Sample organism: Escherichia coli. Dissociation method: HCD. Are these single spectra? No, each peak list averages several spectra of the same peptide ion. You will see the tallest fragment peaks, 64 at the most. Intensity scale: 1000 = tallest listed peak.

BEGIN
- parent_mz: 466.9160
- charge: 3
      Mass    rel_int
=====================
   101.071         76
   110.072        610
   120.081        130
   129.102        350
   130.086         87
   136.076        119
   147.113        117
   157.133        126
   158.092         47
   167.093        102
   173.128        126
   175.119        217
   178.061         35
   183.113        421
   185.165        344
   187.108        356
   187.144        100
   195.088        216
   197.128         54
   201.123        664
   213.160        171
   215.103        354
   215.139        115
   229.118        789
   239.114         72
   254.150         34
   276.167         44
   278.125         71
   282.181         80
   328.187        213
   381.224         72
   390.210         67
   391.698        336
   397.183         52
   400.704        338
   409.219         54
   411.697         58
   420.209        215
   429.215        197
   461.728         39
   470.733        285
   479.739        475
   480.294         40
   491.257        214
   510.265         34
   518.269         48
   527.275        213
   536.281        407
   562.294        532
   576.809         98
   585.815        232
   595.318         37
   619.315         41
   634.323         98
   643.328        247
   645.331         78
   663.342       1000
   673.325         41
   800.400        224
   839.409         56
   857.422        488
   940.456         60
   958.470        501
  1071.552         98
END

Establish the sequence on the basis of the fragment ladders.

The neutral mass calculated from the precursor m/z 466.9160 and charge 3+ is 1397.726 Da.

The y series is read from the C-terminus and starts from water plus a proton (19.018):
y1 175.119: +156.101 = R
y2 276.167: +101.048 = T
y3 390.210: +114.043 = N
y4 491.257: +101.047 = T
y5 562.294: +71.037 = A
y6 663.342: +101.048 = T
y7 800.400: +137.058 = H
y8 857.422: +57.022 = G
y9 958.470: +101.048 = T
y10 1071.552: +113.082 = L/I
Beyond the last y ion, up to the whole peptide (MH+): 327.18 = a gap, not read here

The b series goes from the N-terminus, and its starting value is a proton (1.007):
b2 229.118: +228.111 = a mass that would fit D + L/I, or E + V, or M + P
b3 328.187: +99.069 = V

Combined: [gap 228.111]VLTGHTATNTR. These steps give only the mass of each gap. I and L are not distinguished.

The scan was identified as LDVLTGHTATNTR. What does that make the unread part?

- LD: calculated 228.111, observed 228.111
Its calculated mass is 1397.726 Da, and the precursor gives 1397.726.

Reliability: firm
Peaks accounted for:
ion	m/z
y6	663.342
b2	229.118
a2	201.123
imm H	110.072
y5	562.294
y9	958.470
y8	857.422
y9++	479.739
y10++	536.281
internal DV-CO	187.108
internal DV	215.103
internal VL-CO	185.165
y7++	400.704
y7-H2O++	391.698
y9-H2O++	470.733
y12++	643.328
y11++	585.815
y7	800.400
y1	175.119
internal GH	195.088
y8-H2O++	420.209
y4	491.257
b3	328.187
y10-H2O++	527.275
y8++	429.215
internal VL	213.160
internal LT	215.139
internal GH-CO	167.093
internal LT-CO	187.144
y11-H2O++	576.809
y12-H2O++	634.323
y10	1071.552
y6-H2O	645.331
internal HT	239.114
y3	390.210
y9-H2O	940.456
y8-H2O	839.409
internal LTGH	409.219
internal LT-H2O	197.128
internal TGHT	397.183
y1-NH3	158.092
y2	276.167